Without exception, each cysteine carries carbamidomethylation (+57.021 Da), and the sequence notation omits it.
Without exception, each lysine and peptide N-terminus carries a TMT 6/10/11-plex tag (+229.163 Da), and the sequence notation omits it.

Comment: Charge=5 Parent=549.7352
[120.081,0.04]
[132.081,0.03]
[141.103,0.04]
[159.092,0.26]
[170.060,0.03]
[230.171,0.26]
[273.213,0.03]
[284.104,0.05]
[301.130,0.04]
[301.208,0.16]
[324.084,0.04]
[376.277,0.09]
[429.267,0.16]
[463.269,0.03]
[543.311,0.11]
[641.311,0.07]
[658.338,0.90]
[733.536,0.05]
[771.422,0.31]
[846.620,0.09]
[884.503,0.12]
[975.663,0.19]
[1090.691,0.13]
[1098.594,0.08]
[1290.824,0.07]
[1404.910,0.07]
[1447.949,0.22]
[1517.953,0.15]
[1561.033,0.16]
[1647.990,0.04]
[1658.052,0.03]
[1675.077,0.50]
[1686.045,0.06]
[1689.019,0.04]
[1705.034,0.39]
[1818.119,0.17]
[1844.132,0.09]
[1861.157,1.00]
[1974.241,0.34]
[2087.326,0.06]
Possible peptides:
#1 AQNDLIWNIKDELKK (confidence 0.99)
Mods: only the fixed ones
Backbone bonds with an ion: 14 of 14
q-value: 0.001
From protein: Poly [ADP-ribose] polymerase 1 (PARP1, P09874)
Location: 240-254
Taxon: Homo sapiens
Measured neutral mass: 2743.640 Da
What each peak is: immonium W (159.092) | whole tag (230.171) | a1+ (273.213) | int WN (301.130) | b1+ (301.208) | y1+ (376.277) | b2+ (429.267) | b3+ (543.311) | b4-NH3+ (641.311) | b4+ (658.338) | y2+ (733.536) | b5+ (771.422) | y3+ (846.620) | b6+ (884.503) | y4+ (975.663) | y5+ (1090.691) | y6+ (1447.949) | y7+ (1561.033) | y8-NH3+ (1658.052) | y8+ (1675.077) | y9-NH3+ (1844.132) | y9+ (1861.157) | y10+ (1974.241) | y11+ (2087.326)

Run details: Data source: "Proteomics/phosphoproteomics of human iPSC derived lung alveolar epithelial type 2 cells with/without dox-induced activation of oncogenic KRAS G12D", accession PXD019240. The sample was taken from Homo sapiens. Sample conditions: strain: iPSC line with NKX2-1 GFP and SFTPC tdTomato reporters; material: iPSC-derived alveolar epithelial type 2 cells; genotype: doxycycline-inducible KRAS G12D in AAVS1; extract: whole proteome; tmt mix: doxycycline vs vehicle. Proteolytic enzyme: trypsin. Acquisition instrument: Q Exactive HF-X. These are deconvoluted peaks, so an ion of higher charge, the precursor included, can appear at its 1+ m/z.